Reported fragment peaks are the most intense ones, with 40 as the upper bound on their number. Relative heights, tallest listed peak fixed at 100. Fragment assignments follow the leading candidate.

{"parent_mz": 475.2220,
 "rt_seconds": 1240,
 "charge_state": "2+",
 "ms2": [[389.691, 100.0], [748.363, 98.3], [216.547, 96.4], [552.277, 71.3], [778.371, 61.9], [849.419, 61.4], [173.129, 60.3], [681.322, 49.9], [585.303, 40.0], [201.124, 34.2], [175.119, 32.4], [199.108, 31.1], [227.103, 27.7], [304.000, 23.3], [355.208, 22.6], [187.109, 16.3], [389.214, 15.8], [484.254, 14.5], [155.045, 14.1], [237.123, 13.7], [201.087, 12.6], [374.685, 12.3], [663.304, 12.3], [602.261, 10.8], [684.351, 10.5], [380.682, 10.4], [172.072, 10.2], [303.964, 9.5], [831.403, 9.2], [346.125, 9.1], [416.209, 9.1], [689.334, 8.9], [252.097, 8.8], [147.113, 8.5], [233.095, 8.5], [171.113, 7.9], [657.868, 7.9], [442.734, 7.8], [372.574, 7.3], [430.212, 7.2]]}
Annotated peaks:
- y1, 175.119
- y3, 389.214
- y4, 552.277
- y5, 681.322
- y6, 778.371
- y6²⁺, 389.691
- b2, 172.072
- y5-H2O, 663.304
- y6-H2O²⁺, 380.682
- b2-NH3, 155.045
- b3-NH3, 252.097
Best candidate: GNPEYVDR
Confidence: 99%
Also possible: none found
Mods: none
Theoretical neutral mass: 948.4301 Da
Error: -0.7 ppm
Bonds covered: 5 of 7
Protein match: ERC protein 2 isoform X1 (erc2, A0AB32U3W7)
Position in protein: 727-734
Taxon: Danio rerio

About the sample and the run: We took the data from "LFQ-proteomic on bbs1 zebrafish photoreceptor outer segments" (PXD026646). The sample was prepared from Danio rerio. Conditions of this sample: material: photoreceptor outer segments (retina); genotype: bbs1 knockout; time: adult, 5 months; extract: sucrose gradient enriched outer segments. The proteins had been digested by trypsin. Run on Q Exactive HF, fragmented with HCD.